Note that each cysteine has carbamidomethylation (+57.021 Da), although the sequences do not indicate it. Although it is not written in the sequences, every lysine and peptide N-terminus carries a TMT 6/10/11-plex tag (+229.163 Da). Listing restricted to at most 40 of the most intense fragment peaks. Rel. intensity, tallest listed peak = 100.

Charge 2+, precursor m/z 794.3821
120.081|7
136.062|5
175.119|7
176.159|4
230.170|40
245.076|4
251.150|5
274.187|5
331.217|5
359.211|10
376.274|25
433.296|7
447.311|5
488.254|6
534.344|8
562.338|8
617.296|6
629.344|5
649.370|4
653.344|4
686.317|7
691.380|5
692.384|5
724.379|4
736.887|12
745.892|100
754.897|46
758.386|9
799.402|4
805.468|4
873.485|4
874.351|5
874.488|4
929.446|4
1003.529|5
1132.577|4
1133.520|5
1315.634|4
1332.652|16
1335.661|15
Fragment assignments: 230.170: cleaved tag, 376.274: y1, 359.211: b1, 562.338: y3, 686.317: b4-H3PO4, 617.296: b3, 488.254: b2, 331.217: a1, 691.380: y4, 874.488: y6-H3PO4 isotope, 799.402: b5-H3PO4, 873.485: y6-H3PO4
Proposed peptide: EEES[Phospho]IEGEK
Reliability: very strong
Lower-ranked matches: none found
Modifications: phosphorylation on S4; Explained intensity: 29%; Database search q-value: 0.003; Organism: Homo sapiens; Precursor neutral mass: 1586.750 Da

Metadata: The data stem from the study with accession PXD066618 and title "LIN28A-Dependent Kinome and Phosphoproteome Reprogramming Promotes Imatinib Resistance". The sample comes from Homo sapiens. Experimental condition: material: cells; medium: IMDM with GlutaMAX and 10% fetal bovine serum; extract: pSer/pThr phosphopeptides (Ti4+-IMAC). The sample was digested using trypsin. The measurements used Q Exactive Plus as the mass spectrometer and HCD for fragmentation.